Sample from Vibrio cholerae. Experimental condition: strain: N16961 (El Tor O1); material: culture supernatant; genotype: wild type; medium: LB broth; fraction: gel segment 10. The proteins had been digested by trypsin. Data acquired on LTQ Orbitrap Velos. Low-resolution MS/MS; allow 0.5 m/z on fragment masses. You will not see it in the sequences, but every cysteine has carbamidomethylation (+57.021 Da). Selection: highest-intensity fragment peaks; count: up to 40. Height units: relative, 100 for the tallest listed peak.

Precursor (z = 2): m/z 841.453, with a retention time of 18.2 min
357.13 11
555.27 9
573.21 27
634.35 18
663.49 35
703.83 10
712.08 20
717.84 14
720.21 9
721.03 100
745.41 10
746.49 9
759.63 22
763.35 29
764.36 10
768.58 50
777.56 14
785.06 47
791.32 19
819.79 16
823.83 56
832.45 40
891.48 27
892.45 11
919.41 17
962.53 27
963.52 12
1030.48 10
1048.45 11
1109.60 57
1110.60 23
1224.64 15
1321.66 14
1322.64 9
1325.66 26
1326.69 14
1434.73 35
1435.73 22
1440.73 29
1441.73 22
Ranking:
#1 IKDTDFAKETTALTK, 99%
Molecular formula: C74H124N18O26 | Calculated monoisotopic mass: 1680.8934 Da | Intensity explained: 85% | Stretches of unproven order: T10-A12
Explained peaks:
721.03,y13²⁺
1109.60,y10
768.58,b14²⁺
785.06,y14²⁺
832.45,parent-H2O²⁺
663.49,y12²⁺
1434.73,b13
1440.73,y13
763.35,y7
573.21,b5
962.53,y9
891.48,y8
1325.66,y12
1110.60,y10 M+1
1441.73,y13 M+1
1435.73,b13 M+1
791.32,b7
634.35,y6
919.41,b8
1224.64,y11
1321.66,b12
1326.69,y12 M+1
717.84,b13²⁺
963.52,y9 M+1
1048.45,b9
357.13,b3
892.45,y8 M+1
745.41,y7-H2O
1030.48,b9-H2O
764.36,y7 M+1
720.21,b6
1322.64,b12 M+1
555.27,b5-H2O